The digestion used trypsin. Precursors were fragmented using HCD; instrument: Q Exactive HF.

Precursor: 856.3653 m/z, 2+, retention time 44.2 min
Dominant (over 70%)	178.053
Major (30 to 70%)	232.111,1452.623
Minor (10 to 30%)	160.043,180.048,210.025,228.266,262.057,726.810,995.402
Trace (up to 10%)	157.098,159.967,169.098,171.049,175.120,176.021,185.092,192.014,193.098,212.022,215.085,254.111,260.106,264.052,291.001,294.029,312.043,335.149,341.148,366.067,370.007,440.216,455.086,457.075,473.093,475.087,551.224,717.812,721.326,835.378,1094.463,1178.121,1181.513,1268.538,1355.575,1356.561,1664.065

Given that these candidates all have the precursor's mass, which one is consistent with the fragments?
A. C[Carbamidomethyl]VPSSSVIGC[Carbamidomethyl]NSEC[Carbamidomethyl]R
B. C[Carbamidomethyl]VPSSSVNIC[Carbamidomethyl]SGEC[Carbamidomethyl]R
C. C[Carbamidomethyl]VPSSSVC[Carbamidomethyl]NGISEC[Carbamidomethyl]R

Answer: C
Series b and y, matched ions: 11 for A, 10 for B and 13 for C.

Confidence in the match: 99%
Ion assignments: 175.120 y1, 232.111 a2, 260.106 b2, 335.149 y2, 551.224 y4, 717.812 y13-H2O++, 721.326 y6, 726.810 y13++, 835.378 y7, 995.402 y8, 1094.463 y9, 1181.513 y10, 1268.538 y11, 1355.575 y12, 1452.623 y13